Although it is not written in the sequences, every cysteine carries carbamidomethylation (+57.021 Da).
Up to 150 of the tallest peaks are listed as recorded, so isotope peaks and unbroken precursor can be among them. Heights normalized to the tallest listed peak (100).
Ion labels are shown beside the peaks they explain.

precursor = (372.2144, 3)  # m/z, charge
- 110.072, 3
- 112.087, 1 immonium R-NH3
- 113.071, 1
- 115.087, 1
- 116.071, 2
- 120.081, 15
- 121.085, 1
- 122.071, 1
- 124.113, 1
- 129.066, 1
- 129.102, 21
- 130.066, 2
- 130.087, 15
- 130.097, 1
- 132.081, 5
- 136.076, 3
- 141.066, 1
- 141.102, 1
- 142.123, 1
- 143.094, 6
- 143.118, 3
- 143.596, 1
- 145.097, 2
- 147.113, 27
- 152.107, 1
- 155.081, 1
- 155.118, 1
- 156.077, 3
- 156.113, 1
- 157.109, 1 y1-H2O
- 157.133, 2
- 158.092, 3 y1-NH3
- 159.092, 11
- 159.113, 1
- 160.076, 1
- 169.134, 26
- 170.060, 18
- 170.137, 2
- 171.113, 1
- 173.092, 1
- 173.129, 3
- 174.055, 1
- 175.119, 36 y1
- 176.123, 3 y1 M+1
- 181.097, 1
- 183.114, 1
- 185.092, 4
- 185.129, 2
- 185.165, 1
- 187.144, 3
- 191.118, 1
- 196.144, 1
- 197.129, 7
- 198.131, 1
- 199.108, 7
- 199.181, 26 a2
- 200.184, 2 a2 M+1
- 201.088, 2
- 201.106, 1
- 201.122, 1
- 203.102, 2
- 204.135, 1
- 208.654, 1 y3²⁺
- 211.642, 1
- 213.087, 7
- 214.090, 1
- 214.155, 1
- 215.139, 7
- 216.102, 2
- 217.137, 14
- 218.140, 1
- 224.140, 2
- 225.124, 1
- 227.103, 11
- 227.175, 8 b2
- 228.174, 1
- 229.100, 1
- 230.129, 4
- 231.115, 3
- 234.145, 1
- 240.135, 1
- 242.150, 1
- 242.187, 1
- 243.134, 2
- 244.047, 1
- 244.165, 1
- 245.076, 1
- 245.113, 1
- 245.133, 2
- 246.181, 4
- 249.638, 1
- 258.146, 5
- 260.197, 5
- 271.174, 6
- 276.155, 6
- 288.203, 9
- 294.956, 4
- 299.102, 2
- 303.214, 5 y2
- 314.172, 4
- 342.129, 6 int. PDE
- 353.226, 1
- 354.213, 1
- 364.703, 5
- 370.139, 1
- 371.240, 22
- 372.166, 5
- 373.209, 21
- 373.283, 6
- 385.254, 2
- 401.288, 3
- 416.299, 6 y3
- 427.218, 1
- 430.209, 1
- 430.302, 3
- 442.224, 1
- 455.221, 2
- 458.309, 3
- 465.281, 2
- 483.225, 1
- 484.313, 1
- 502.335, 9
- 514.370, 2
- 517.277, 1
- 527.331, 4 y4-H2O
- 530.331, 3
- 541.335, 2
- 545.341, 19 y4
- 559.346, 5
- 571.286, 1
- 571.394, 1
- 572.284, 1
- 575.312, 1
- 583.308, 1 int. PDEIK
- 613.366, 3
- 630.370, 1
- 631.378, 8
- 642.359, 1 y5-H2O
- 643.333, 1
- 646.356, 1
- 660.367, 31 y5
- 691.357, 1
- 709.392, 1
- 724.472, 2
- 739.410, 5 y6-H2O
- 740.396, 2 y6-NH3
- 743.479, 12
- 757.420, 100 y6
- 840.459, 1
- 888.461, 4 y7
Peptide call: ILMPDEIKR
Confidence in the match: 99%
Mods: none
Calculated monoisotopic mass: 1113.6216 Da
Precursor mass error: -0.2 ppm
Order not shown by the fragments: none

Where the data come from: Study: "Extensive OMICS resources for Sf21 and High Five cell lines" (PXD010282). The study's record names Spodoptera frugiperda and Trichoplusia ni. Sample details: strain: Sf21; material: cells; extract: tryptic peptides, high pH reversed-phase prefractionated; method: MaxQuant Andromeda peak list, HCD FTMS. The digestion used trypsin. Note that fragments of known charge are reported as if singly charged.